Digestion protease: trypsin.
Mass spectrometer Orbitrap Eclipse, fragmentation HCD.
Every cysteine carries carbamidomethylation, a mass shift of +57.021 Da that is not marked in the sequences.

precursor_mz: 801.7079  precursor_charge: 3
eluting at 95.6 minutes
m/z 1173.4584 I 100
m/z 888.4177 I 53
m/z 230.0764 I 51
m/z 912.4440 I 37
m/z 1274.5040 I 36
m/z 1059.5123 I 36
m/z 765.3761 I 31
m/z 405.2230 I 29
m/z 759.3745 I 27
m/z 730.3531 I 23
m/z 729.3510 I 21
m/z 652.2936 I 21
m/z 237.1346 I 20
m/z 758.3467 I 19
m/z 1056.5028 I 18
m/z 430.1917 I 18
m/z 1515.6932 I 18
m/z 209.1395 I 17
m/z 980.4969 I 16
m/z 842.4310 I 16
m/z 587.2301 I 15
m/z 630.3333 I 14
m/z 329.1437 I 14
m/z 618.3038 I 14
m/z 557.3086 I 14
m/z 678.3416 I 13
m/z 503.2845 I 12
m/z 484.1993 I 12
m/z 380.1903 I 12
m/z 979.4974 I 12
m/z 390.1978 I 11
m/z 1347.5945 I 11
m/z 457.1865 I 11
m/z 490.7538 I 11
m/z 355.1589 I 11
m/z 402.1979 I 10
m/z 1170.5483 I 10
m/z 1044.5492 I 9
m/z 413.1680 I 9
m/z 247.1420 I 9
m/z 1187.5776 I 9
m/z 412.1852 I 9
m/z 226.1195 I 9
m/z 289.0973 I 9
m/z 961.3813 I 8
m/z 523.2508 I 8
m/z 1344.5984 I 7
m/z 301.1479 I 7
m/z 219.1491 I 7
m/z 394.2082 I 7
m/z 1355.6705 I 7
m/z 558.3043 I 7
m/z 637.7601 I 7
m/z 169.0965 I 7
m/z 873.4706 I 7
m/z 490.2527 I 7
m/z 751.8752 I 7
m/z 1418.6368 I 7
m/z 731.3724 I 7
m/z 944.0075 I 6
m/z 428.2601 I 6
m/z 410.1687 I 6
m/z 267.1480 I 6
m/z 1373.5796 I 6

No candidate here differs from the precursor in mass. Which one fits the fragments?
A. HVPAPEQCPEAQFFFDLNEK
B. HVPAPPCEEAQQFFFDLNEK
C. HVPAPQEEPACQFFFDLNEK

C: HVPAPQEEPACQFFFDLNEK.

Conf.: high, 99%
Fragment ions: 169.0965 = int(PA), 209.1395 = a2, 226.1195 = int(PQ), 237.1346 = b2, 289.0973 = int(CQ), 301.1479 = y5-NH3^2, 355.1589 = int(PQE), 380.1903 = b7^2, 390.1978 = y3, 394.2082 = int(PAPQ), 405.2230 = b4, 410.1687 = int(FFD), 457.1865 = int(PACQ), 484.1993 = int(PQEE), 503.2845 = y4, 523.2508 = int(FFDL), 618.3038 = y5, 630.3333 = b6, 652.2936 = int(PAPQEE), 758.3467 = y12^2, 759.3745 = b7, 765.3761 = y6, 888.4177 = b8, 912.4440 = y7, 1056.5028 = b10, 1059.5123 = y8, 1170.5483 = y9-NH3, 1187.5776 = y9, 1344.5984 = b12, 1347.5945 = y10, 1418.6368 = y11, 1515.6932 = y12